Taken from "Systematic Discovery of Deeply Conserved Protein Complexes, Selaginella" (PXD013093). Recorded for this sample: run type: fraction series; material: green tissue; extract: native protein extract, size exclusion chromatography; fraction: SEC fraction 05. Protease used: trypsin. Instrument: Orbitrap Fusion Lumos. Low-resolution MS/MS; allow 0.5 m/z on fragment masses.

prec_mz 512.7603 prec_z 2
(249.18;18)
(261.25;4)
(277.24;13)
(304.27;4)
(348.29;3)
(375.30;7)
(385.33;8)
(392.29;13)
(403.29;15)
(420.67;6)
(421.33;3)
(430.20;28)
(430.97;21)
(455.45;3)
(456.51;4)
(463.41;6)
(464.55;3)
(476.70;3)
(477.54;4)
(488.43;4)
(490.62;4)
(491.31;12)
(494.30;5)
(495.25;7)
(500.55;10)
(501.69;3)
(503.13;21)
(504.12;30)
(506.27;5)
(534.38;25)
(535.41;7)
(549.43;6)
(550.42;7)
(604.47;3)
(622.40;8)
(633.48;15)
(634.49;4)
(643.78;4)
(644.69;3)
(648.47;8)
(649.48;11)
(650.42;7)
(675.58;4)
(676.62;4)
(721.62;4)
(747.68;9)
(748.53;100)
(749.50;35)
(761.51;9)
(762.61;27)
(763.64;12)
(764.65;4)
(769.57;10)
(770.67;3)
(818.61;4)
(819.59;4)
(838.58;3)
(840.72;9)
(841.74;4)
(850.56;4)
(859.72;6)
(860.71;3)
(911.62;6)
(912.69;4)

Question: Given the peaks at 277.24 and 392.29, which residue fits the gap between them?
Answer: The gap is 115.05, which matches aspartate (D), residue mass 115.03.

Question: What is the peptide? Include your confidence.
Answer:
#1 LYDVMVER	very strong, 99%

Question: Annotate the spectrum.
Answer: a2 249.18 | b2 277.24 | y2 304.27 | y3-18 385.33 | b3 392.29 | y3 403.29 | b4 491.31 | precursor-18(2+) 504.12 | y4 534.38 | y4 iso1 535.41 | b5-18 604.47 | b5 622.40 | y5 633.48 | y5 iso1 634.49 | y6 748.53 | y6 iso1 749.50 | b7 850.56 | y7 911.62 | y7 iso1 912.69